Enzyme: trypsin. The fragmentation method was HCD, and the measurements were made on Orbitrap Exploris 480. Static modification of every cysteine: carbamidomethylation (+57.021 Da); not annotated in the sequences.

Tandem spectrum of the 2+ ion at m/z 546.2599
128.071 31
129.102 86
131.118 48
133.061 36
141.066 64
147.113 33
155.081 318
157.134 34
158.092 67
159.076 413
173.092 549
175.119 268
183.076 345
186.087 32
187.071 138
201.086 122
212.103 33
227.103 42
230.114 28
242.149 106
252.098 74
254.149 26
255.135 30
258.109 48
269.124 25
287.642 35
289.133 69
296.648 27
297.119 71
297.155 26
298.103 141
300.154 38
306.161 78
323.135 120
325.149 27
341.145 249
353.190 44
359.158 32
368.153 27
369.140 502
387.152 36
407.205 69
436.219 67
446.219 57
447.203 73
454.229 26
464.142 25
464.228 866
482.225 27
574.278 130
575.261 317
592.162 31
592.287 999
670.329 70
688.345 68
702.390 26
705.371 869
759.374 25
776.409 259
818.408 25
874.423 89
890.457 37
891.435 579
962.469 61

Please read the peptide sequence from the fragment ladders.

Precursor m/z 546.2599, charge 2+, neutral mass 1090.505 Da.

y series, C-terminal end first, starting from the mass of water plus a proton (19.018):
y1 175.119: +156.101 = R
y2 306.161: +131.042 = M
y3 407.205: +101.044 = T
y4 464.228: +57.023 = G
y5 592.287: +128.059 = Q
y6 705.371: +113.084 = L/I
y7 776.409: +71.038 = A
y8 891.435: +115.026 = tentatively D
y9 962.469: +71.034 = A
Last y ion to whole peptide (MH+): 129.04 = E

b-ion ladder, read starting at the N-terminus, from a single proton (1.007):
b2 201.086: +200.079 = a gap consistent with A + E
b 387.152: +186.066 = a gap consistent with W, or A + D, or E + G

Reading, N- to C-terminus: EA[gap 115.026]ALQGTMR (unresolved stretches are given as masses). Leu and Ile weigh the same, so both are written L.

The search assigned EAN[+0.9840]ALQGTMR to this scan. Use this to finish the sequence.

N[+0.9840] weighs 115.027, for the gap of 115.026.
The whole peptide comes to 1090.508 Da, against 1090.505 measured.

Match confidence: 99%
Interpreted peaks:
175.119	y1
306.161	y2
407.205	y3
464.228	y4
592.287	y5
296.648	y5^2
705.371	y6
353.190	y6^2
776.409	y7
891.435	y8
446.219	y8^2
962.469	y9
201.086	b2
387.152	b4
158.092	y1-NH3
289.133	y2-NH3
447.203	y4-NH3
574.278	y5-H2O
575.261	y5-NH3
287.642	y5-H2O^2
688.345	y6-NH3
759.374	y7-NH3
874.423	y8-NH3
183.076	b2-H2O
298.103	b3-H2O
369.140	b4-H2O
482.225	b5-H2O
173.092	a2
359.158	a4
141.066	int(GT-H2O)
159.076	int(GT)
186.087	int(QG)
187.071	int(AN[+0.9840])
242.149	int(LQ)
258.109	int(AN[+0.9840]A)
300.154	int(N[+0.9840]AL)